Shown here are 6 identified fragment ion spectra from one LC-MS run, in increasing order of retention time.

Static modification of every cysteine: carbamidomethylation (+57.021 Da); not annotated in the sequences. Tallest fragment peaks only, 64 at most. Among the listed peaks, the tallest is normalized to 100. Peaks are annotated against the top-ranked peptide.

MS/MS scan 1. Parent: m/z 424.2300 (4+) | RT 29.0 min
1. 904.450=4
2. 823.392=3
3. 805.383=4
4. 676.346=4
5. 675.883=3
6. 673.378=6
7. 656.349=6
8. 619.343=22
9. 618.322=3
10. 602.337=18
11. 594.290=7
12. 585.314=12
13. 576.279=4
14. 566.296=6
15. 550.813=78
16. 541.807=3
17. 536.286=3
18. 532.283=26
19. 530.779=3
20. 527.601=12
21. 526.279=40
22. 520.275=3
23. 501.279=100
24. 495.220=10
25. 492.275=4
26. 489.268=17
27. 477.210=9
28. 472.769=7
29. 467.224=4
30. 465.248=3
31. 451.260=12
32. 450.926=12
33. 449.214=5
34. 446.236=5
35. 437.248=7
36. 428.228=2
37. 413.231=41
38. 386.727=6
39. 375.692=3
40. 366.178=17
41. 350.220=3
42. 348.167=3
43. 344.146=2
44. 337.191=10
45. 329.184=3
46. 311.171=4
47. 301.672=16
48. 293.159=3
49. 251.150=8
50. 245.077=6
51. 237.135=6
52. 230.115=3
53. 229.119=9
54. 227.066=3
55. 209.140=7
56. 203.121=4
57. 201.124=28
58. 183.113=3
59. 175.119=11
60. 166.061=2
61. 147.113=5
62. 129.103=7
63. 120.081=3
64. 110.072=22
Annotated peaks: y1 (175.12) | y5 (602.34) | y5^2 (301.67) | y6 (673.38) | y6^2 (337.19) | y7^2 (386.73) | y8^2 (437.25) | y9^2 (472.77) | y10^2 (501.28) | y11^2 (550.81) | y12^2 (619.34) | y12^3 (413.23) | y13^2 (675.88) | y13^3 (450.93) | y14^3 (489.27) | y15^3 (532.28) | b2 (229.12) | b3 (344.15) | b5 (594.29) | b7^2 (375.69) | y5-NH3 (585.31) | y5-NH3^2 (293.16) | y6-NH3 (656.35) | y10-H2O^2 (492.28) | y11-H2O^2 (541.81) | b5-H2O (576.28) | b9-H2O (904.45) | a2 (201.12) | a5 (566.30) | internal HV-CO (209.14) | internal ED-H2O (227.07) | internal GAT (230.12) | internal HV (237.14) | internal ED (245.08) | internal LH (251.15) | internal VGAT (329.18) | internal LHV (350.22) | internal DLH (366.18) | internal PSSR (428.23) | internal DLHV (465.25) | internal EDLH (495.22) | immonium H (110.07) | y13^3+i (451.26)
Leading candidate: VEDLHVGATVAPSSRR (secure, 99%)
Mods: none; Neutral mass: 1692.891 Da

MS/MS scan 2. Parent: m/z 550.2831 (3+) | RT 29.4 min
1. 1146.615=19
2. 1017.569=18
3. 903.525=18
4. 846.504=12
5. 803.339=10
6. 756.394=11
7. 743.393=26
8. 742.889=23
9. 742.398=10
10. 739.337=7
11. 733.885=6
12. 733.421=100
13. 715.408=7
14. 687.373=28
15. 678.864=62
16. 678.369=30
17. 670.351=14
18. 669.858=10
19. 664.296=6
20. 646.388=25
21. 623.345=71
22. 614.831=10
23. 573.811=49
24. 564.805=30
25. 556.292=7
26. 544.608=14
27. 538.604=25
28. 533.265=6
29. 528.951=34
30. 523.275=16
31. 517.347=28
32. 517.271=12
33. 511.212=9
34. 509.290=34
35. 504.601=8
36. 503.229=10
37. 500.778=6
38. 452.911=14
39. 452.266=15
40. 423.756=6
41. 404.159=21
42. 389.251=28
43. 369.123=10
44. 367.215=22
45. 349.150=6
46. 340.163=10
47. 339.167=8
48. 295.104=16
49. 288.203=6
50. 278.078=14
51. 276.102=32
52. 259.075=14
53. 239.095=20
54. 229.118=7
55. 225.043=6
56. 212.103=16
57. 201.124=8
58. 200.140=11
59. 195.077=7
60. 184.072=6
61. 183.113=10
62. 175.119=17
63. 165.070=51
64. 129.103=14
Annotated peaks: y1 (175.12) | y2 (288.20) | y3 (389.25) | y4 (517.35) | y5 (646.39) | y6 (733.42) | y6^2 (367.22) | y7 (846.50) | y7^2 (423.76) | y8 (903.53) | y8^2 (452.27) | y9 (1017.57) | y9^2 (509.29) | y10 (1146.62) | y10^2 (573.81) | y11^2 (623.35) | y12^2 (687.37) | b2 (276.10) | b3 (404.16) | b4 (503.23) | b7 (803.34) | y6-H2O (715.41) | y9-NH3^2 (500.78) | y10-H2O^2 (564.81) | y11-NH3^2 (614.83) | y12-H2O^2 (678.37) | y12-NH3^2 (678.86) | y13-H2O^2 (742.40) | y13-NH3^2 (742.89) | b2-CH4SO (212.10) | b2-NH3 (259.08) | b3-CH4SO (340.16) | b7-CH4SO (739.34) | precursor-CH4SO^3 (528.95) | precursor-NH3^3 (544.61) | internal LS-H2O (183.11) | internal LS (201.12) | internal VE (229.12) | y13-NH3^2+i (743.39)
Leading candidate: M(ox)QQVENGLSEKTLR (secure, 99%)
Mods: oxidation on M1; Neutral mass: 1647.827 Da

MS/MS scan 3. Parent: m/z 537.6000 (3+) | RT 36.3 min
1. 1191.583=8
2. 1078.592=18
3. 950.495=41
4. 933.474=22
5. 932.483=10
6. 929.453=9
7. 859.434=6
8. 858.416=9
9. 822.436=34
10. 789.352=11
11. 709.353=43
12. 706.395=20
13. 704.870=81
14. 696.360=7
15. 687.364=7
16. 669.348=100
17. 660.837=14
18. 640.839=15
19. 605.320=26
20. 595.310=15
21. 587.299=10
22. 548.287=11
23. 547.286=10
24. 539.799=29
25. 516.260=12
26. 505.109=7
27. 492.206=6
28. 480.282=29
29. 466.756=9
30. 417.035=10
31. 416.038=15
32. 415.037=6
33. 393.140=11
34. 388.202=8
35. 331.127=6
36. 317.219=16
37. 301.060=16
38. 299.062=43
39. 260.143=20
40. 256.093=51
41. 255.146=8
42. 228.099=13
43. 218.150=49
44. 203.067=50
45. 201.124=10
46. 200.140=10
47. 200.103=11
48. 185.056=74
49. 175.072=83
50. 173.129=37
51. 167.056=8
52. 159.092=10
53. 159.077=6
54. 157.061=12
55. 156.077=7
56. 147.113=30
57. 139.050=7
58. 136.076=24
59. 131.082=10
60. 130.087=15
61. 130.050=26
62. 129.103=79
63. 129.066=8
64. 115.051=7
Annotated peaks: y1 (147.11) | y2 (218.15) | y3 (317.22) | y4 (480.28) | y5 (595.31) | y6 (709.35) | y7 (822.44) | y8 (950.50) | y9 (1078.59) | y9^2 (539.80) | y10^2 (605.32) | y11^2 (640.84) | y12^2 (669.35) | y13^2 (704.87) | b2 (203.07) | b4 (331.13) | b8 (789.35) | y1-H2O (129.10) | y1-NH3 (130.09) | y2-H2O (200.14) | y2-NH3 (201.12) | y8-H2O (932.48) | y8-NH3 (933.47) | y12-NH3^2 (660.84) | y13-NH3^2 (696.36) | b2-H2O (185.06) | b3-H2O (256.09) | a2 (175.07) | internal AG (129.07) | internal SA-CO (131.08) | internal SA (159.08) | internal AGA (200.10) | internal MK (260.14) | internal MKQ (388.20) | internal NDY (393.14) | internal NDYV (492.21) | immonium Y (136.08)
Leading candidate: DSAGAMKQINDYVAK (secure, 99%)
Mods: none; Neutral mass: 1609.778 Da

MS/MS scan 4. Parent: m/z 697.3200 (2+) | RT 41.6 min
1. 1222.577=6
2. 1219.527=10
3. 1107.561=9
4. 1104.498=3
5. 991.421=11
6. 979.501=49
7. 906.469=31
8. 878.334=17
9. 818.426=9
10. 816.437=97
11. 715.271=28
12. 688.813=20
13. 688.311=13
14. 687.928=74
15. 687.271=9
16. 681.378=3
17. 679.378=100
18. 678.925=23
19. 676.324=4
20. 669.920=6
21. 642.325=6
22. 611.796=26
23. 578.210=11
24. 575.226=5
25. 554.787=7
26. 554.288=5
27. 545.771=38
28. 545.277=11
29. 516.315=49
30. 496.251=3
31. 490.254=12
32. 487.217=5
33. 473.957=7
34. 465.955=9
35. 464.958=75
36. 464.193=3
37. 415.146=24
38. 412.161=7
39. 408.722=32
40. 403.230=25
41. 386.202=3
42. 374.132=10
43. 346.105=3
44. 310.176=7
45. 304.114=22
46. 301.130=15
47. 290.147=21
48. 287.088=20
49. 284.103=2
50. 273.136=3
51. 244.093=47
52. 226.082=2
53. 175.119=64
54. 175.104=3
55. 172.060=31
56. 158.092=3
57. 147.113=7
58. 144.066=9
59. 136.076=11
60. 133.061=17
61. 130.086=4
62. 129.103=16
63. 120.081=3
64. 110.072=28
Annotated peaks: y1 (175.12) | y2 (290.15) | y3 (403.23) | y4 (516.32) | y5 (679.38) | y6 (816.44) | y6^2 (408.72) | y7 (979.50) | y7^2 (490.25) | y8 (1107.56) | y8^2 (554.29) | y9 (1222.58) | y9^2 (611.80) | b1 (172.06) | b2 (287.09) | b3 (415.15) | b4 (578.21) | b5 (715.27) | b6 (878.33) | b7 (991.42) | b8 (1104.50) | b9 (1219.53) | y1-NH3 (158.09) | y3-NH3 (386.20) | y8-H2O^2 (545.28) | y8-NH3^2 (545.77) | a1 (144.07) | a5 (687.27) | precursor-NH3^2 (688.81) | internal DQ (244.09) | internal YH-CO (273.14) | internal YH (301.13) | internal YHY (464.19) | immonium H (110.07) | immonium Y (136.08)
Leading candidate: (ac)-EDQYHYLLDR (probable, 90%)
Mods: acetylation on the N-terminus; Neutral mass: 1392.625 Da

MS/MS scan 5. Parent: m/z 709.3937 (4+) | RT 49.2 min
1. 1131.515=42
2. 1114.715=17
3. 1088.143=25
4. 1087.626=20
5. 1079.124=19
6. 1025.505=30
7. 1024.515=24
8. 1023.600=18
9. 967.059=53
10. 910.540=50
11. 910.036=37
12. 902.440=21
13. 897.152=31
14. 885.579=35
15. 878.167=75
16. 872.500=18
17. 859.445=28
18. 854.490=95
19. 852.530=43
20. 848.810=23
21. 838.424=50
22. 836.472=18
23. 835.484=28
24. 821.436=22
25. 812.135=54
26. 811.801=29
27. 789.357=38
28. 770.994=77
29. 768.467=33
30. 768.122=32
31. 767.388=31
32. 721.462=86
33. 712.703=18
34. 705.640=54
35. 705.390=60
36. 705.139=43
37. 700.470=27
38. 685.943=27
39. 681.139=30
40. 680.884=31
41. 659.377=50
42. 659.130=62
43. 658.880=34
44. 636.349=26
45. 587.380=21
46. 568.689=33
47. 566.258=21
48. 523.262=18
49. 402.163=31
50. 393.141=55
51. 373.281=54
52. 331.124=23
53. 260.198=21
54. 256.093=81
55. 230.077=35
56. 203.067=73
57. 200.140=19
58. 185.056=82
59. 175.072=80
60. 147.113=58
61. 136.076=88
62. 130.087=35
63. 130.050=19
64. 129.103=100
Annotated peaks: y1 (147.11) | y2 (260.20) | y3 (373.28) | y5 (587.38) | y6 (700.47) | y8 (885.58) | y10 (1114.72) | y12^2 (685.94) | y13^2 (721.46) | y14^2 (770.99) | y15^2 (852.53) | y15^3 (568.69) | y16^2 (910.04) | y17^2 (967.06) | y18^2 (1023.60) | y19^2 (1087.63) | y20^3 (768.12) | y21^3 (811.80) | y22^3 (835.48) | y23^3 (854.49) | y24^3 (878.17) | y24^4 (658.88) | b2 (203.07) | b4 (331.12) | b5 (402.16) | b8 (789.36) | b9 (902.44) | b11 (1131.52) | b11^2 (566.26) | b23^3 (821.44) | y1-H2O (129.10) | y1-NH3 (130.09) | y19-NH3^2 (1079.12) | b2-H2O (185.06) | b3-H2O (256.09) | a2 (175.07) | precursor-NH3^4 (705.14) | internal AK (200.14) | internal ND (230.08) | internal NDY (393.14) | immonium Y (136.08) | y24^4+i (659.13) | y24^4+2i (659.38) | precursor-NH3^4+i (705.39) | precursor-NH3^4+2i (705.64) | y21^3+i (812.14) | y16^2+i (910.54)
Leading candidate: DSAGAMKQINDYVAKQTKGKIVDLLK (secure, 99%)
Mods: none; Neutral mass: 2833.546 Da

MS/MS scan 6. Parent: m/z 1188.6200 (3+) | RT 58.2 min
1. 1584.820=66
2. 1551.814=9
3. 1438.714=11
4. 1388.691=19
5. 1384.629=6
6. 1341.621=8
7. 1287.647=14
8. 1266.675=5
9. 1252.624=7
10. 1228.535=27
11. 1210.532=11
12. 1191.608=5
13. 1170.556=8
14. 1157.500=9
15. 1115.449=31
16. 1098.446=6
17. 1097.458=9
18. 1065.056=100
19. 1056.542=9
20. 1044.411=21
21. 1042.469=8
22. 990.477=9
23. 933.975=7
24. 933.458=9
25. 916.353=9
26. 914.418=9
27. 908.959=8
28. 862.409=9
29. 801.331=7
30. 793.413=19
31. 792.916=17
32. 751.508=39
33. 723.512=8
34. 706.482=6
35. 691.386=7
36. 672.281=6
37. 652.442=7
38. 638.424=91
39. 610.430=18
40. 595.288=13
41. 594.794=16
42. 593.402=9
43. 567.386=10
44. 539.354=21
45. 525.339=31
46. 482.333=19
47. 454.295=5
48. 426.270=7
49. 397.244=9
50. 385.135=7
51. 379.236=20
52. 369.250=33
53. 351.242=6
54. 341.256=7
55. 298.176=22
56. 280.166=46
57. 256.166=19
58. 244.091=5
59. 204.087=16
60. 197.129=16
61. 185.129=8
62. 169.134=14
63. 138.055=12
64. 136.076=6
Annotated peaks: y7 (862.41) | y8 (933.46) | y9 (990.48) | y11^2 (594.79) | y12 (1287.65) | y13 (1388.69) | y15 (1584.82) | y15^2 (792.92) | b2 (185.13) | b3 (256.17) | b4 (369.25) | b5 (482.33) | b6 (539.35) | b7 (638.42) | b8 (751.51) | b16 (1551.81) | y11-H2O (1170.56) | b4-H2O (351.24) | a4 (341.26) | a7 (610.43) | a8 (723.51) | internal PVT-H2O (280.17) | internal PVT (298.18) | internal PDGD (385.14) | internal PVTV (397.24) | y15^2+i (793.41)
Leading candidate: ALALLGVLPDGDSSLEDQALPVTVPTGASEEQLEK via the M+1 peak (probable, 85%)
Mods: none; Neutral mass: 3562.838 Da (M+1 peak)

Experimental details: In terms of species, the sample is from Homo sapiens. Proteins were subjected to digestion with trypsin. Fragmentation type: HCD.